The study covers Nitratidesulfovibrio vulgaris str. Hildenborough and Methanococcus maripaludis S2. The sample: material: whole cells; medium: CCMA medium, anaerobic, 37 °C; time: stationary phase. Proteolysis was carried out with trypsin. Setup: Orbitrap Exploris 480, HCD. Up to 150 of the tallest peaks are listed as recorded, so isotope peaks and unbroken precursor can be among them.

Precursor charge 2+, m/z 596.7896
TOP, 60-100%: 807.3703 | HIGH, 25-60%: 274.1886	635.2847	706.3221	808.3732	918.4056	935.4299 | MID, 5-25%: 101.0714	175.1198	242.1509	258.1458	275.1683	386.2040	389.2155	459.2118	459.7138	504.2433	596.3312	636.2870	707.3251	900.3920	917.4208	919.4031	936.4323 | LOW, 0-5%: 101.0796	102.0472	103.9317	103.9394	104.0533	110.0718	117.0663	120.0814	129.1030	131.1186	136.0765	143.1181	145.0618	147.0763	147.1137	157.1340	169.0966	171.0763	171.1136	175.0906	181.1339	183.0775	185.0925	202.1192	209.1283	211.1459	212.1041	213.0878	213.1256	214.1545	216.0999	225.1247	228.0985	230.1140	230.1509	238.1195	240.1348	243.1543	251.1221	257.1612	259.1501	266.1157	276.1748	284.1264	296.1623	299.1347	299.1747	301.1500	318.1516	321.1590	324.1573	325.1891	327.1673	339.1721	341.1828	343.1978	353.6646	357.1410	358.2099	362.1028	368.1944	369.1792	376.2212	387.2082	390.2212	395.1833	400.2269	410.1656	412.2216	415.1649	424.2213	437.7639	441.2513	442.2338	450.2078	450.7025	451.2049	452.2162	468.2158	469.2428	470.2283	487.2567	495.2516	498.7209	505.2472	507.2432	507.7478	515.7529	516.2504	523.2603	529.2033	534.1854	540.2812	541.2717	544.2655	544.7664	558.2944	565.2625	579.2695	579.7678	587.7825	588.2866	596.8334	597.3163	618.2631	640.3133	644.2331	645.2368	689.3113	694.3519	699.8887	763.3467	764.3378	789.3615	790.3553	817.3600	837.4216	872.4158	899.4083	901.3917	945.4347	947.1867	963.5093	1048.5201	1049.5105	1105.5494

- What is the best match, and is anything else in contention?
  - SGLQTAMDDVR	confident

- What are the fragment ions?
  m/z 101.0714: imm(Q)
m/z 104.0533: imm(M)
m/z 117.0663: a2+
m/z 143.1181: internal GL-CO
m/z 145.0618: b2+
m/z 171.1136: internal GL
m/z 175.1198: y1+
m/z 202.1192: internal QT-CO
m/z 212.1041: internal QT-H2O
m/z 214.1545: internal LQ-CO
m/z 230.1140: internal QT
m/z 230.1509: a3+
m/z 240.1348: b3-H2O+
m/z 242.1509: internal LQ
m/z 243.1543: internal LQ iso1
m/z 257.1612: y2-NH3+
m/z 258.1458: b3+
m/z 259.1501: b3+ iso1
m/z 274.1886: y2+
m/z 299.1747: internal GLQ
m/z 301.1500: internal QTA
m/z 325.1891: internal LQT-H2O
m/z 343.1978: internal LQT
m/z 353.6646: y6++
m/z 358.2099: a4+
m/z 362.1028: internal MDD
m/z 368.1944: b4-H2O+
m/z 369.1792: b4-NH3+
m/z 386.2040: b4+
m/z 387.2082: b4+ iso1
m/z 389.2155: y3+
m/z 390.2212: y3+ iso1
m/z 395.1833: y7-H2O++
m/z 459.2118: y8-H2O++
m/z 459.7138: y8-H2O++ iso1
m/z 468.2158: y8++
m/z 469.2428: b5-H2O+
m/z 470.2283: b5-NH3+
m/z 487.2567: b5+
m/z 504.2433: y4+
m/z 505.2472: y4+ iso1
m/z 515.7529: y9-H2O++
m/z 516.2504: y9-H2O++ iso1
m/z 540.2812: b6-H2O+
m/z 544.2655: y10-H2O++
m/z 544.7664: y10-H2O++ iso1
m/z 558.2944: b6+
m/z 587.7825: precursor-H2O++
m/z 588.2866: precursor-H2O++ iso1
m/z 618.2631: y5-NH3+
m/z 635.2847: y5+
m/z 636.2870: y5+ iso1
m/z 706.3221: y6+
m/z 707.3251: y6+ iso1
m/z 789.3615: y7-H2O+
m/z 807.3703: y7+
m/z 808.3732: y7+ iso1
m/z 917.4208: y8-H2O+
m/z 918.4056: y8-NH3+
m/z 919.4031: y8-NH3+ iso1
m/z 935.4299: y8+
m/z 936.4323: y8+ iso1
m/z 1048.5201: y9+